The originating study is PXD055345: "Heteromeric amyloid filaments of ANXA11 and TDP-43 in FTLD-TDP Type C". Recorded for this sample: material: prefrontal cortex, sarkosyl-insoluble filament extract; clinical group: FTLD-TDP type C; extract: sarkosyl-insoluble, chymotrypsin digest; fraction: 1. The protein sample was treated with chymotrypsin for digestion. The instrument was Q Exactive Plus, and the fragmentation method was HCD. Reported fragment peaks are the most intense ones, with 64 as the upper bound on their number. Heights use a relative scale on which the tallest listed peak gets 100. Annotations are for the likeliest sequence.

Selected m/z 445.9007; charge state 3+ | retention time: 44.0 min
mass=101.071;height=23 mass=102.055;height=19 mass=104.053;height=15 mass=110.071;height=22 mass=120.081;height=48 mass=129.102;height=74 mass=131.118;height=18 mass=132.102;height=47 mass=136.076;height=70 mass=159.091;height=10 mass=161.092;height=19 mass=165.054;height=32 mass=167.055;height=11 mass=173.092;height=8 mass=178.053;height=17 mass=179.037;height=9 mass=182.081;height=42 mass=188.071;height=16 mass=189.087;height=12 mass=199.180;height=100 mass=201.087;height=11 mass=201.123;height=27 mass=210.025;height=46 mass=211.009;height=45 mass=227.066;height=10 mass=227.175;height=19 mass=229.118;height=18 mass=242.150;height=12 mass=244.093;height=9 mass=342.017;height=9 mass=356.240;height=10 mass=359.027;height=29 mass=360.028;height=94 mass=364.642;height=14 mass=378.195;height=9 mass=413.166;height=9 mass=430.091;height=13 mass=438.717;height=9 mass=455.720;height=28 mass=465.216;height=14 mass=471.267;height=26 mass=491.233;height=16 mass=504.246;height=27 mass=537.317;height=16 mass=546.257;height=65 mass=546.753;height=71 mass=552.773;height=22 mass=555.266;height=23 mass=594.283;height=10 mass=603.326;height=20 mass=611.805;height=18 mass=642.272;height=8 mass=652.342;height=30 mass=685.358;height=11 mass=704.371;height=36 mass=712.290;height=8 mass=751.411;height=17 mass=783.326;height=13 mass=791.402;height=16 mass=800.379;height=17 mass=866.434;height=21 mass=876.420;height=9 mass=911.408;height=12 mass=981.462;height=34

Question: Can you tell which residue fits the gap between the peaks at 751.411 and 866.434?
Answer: The observed gap, 115.023, agrees with the residue mass of aspartate (D), 115.027.

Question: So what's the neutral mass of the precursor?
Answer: Evaluating 3 × (m/z − 1.00728) gives 1334.680 Da.

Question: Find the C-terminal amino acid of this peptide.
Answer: Y, tyrosine.

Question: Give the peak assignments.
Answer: y1+ = 182.081; y4+ = 537.317; y5+ = 652.342; y6+ = 751.411; y7+ = 866.434; y8+ = 981.462; y8++ = 491.233; y9++ = 555.266; y10++ = 611.805; b2+ = 227.175; y9-H2O++ = 546.257; y9-NH3++ = 546.753; a2+ = 199.180; RAK internal = 356.240; DRAK internal = 471.267; immonium Q = 101.071; immonium Y = 136.076

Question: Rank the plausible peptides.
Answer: LLQDDVDRAKY [firm]

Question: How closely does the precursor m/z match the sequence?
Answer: The computed m/z is 445.9016; the error is therefore -2.1 ppm.

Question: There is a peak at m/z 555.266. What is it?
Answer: The m/z 555.266 peak is y9++, meaning the last 9 residues (QDDVDRAKY), charge 2+.